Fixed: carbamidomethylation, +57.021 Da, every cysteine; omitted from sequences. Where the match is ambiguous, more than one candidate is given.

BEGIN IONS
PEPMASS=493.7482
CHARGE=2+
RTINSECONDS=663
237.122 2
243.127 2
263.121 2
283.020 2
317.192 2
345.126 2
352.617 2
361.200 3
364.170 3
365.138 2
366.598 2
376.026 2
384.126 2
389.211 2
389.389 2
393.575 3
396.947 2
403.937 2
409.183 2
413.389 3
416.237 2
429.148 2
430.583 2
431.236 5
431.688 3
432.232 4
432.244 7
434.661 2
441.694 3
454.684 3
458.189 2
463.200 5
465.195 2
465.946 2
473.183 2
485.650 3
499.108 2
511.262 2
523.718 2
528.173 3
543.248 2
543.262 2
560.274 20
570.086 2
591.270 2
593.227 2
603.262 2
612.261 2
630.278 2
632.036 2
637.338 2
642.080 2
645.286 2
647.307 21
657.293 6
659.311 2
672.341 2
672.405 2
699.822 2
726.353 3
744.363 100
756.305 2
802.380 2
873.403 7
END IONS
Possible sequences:
* IEPSENAAR | confident
Chemical formula: C40H67N13O16
Bond coverage: 6 of 8
Protein: Type II secretion pathway protein D (pulD, A0A0H3C3Y1)
Position in protein: 107-115
Taxon: Caulobacter vibrioides
Fragment annotation: y3 at 317.192, y7-NH3++ at 364.170, y4 at 431.236, y5-NH3 at 543.248, y5 at 560.274, y6-NH3 at 630.278, y6 at 647.307, y7-H2O at 726.353, y7 at 744.363, y8 at 873.403

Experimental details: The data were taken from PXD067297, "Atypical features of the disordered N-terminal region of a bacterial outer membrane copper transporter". The sample was taken from Caulobacter vibrioides NA1000. Sample details: strain: NA1000; medium: PYE. Cleavage enzyme: trypsin. Analysis was carried out on timsTOF Pro.